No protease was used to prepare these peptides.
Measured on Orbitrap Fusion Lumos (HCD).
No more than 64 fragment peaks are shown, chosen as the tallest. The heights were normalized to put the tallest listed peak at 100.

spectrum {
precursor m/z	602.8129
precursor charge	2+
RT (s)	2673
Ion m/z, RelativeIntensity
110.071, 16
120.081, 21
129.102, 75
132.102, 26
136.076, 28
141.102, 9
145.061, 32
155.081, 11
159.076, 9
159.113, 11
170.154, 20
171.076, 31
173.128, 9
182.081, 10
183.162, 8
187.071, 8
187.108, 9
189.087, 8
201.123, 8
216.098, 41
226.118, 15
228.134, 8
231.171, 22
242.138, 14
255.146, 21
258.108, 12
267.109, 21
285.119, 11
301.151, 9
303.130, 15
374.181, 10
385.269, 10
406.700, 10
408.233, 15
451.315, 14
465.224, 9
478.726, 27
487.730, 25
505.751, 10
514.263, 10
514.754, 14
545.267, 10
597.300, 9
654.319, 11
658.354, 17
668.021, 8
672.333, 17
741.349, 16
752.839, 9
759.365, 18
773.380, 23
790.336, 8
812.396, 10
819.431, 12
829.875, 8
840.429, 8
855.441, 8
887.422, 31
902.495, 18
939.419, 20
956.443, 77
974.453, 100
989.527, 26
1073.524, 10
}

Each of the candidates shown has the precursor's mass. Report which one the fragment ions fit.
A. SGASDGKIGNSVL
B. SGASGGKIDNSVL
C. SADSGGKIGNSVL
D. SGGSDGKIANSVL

B fits best. Matches (b and y ions) = 12 for A, 14 for B, 8 for C and 8 for D.

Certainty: near certain
Assignments:
y1: 132.102
b2: 145.061
internal AS: 159.076
internal SV-CO: 159.113
internal SV: 187.108
b3: 216.098
y2: 231.171
b4-H2O: 285.119
internal NSV: 301.151
b4: 303.130
b11-H2O(2+): 478.726
b11(2+): 487.730
b7: 545.267
b8: 658.354
b9: 773.380
b10: 887.422
y9: 902.495
b11-H2O: 956.443
b11: 974.453
y10: 989.527
b12: 1073.524